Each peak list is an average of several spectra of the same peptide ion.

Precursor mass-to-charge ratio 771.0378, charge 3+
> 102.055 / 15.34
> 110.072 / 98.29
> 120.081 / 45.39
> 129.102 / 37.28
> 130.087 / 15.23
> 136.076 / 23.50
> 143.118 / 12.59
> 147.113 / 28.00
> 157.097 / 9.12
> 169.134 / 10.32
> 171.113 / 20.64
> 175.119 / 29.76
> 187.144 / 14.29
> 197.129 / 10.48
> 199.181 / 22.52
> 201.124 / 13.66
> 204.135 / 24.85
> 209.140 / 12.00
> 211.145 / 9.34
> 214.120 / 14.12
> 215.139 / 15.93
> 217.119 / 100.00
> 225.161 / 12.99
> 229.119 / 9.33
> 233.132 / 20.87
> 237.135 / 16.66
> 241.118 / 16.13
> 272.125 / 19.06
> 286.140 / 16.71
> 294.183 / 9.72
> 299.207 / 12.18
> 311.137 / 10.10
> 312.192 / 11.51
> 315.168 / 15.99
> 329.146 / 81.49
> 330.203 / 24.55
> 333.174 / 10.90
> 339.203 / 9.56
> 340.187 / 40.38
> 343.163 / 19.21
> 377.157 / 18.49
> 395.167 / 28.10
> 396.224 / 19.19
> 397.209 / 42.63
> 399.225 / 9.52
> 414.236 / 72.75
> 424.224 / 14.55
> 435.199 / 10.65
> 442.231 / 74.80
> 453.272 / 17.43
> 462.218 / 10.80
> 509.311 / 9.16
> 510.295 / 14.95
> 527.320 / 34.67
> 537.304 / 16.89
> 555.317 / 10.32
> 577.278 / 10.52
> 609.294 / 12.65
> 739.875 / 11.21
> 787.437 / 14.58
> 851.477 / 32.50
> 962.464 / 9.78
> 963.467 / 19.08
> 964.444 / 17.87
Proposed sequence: EQHVTIPAHQ(deam)VNAEFFEEGK
Posterior probability: 70%
Lower-ranked matches: EQHVTIPAHQVN(deam)AEFFEEGK, 15%
The site of the modification is ambiguous.
Taxon: Escherichia coli
Fragment ions (first sequence):
- 147.11: y1
- 204.14: y2
- 333.17: y3
- 462.22: y4
- 609.29: y5
- 395.17: b3
- 129.10: y1-H2O
- 130.09: y1-NH3
- 315.17: y3-H2O
- 377.16: b3-H2O
- 577.28: b5-H2O
- 102.06: a1
- 294.18: int TIP-H2O
- 312.19: int TIP
- 343.16: int Q(deam)VN
- 435.20: int PAHQ(deam)
- 110.07: immonium H
- 120.08: immonium F

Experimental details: The sample under study is from Escherichia coli. Fragmentation method: HCD.